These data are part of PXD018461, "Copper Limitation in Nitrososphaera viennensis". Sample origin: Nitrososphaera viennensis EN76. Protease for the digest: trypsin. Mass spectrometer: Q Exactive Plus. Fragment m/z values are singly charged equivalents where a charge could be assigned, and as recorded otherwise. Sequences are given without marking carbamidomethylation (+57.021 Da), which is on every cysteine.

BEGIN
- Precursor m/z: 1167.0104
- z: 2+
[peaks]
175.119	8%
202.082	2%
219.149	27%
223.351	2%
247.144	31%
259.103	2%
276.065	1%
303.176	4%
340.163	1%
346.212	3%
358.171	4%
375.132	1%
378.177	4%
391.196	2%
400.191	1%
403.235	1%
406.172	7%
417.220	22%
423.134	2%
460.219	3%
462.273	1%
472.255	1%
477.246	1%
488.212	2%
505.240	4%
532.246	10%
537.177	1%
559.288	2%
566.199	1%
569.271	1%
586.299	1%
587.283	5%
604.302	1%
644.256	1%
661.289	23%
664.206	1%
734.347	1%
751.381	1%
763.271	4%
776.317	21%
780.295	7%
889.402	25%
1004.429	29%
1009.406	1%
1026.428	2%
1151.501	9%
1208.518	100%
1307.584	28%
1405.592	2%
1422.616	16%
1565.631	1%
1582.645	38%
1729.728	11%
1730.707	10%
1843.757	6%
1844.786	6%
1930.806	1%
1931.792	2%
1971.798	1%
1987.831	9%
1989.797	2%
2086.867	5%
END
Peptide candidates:
* FVVGSNFCDVGFDIDEDNQR (confidence 0.99)
Modified residues: only the fixed ones | Elemental formula: C100H145N27O36S | Monoisotopic mass: 2332.0066 Da | Precursor error: -0.2 ppm | Matched intensity: 89% | Cleavages seen: 18 of 19 | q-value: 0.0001 | Source protein: Putative [LysW]-L-2-aminoadipate/[LysW]-L-glutamate phosphate reductase (argC, A0A060HRX8) | Position in protein: 289-308 | Organism: Nitrososphaera viennensis | Stretches of unproven order: F1-V2
Explained peaks: y(1) at 175.12, internal SN at 202.08, a(2) at 219.15, b(2) at 247.14, internal GSN at 259.10, internal CD at 276.07, y(2) at 303.18, b(3) at 346.21, internal VGSN at 358.17, internal CDV at 375.13, y(3)-NH3 at 400.19, b(4) at 403.24, internal GSNF at 406.17, y(3) at 417.22, internal FCD at 423.13, b(5)-H2O at 472.26, y(4) at 532.25, internal NFCD at 537.18, b(6)-H2O at 586.30, b(6)-NH3 at 587.28, b(6) at 604.30, y(5)-NH3 at 644.26, y(5) at 661.29, b(7)-NH3 at 734.35, b(7) at 751.38, y(6) at 776.32, y(7) at 889.40, y(8) at 1004.43, b(9)-NH3 at 1009.41, b(9) at 1026.43, y(9) at 1151.50, y(10) at 1208.52, y(11) at 1307.58, y(12)-NH3 at 1405.59, y(12) at 1422.62, y(13)-NH3 at 1565.63, y(13) at 1582.65, y(14) at 1729.73, y(15) at 1843.76, y(16) at 1930.81, y(17) at 1987.83, y(18) at 2086.87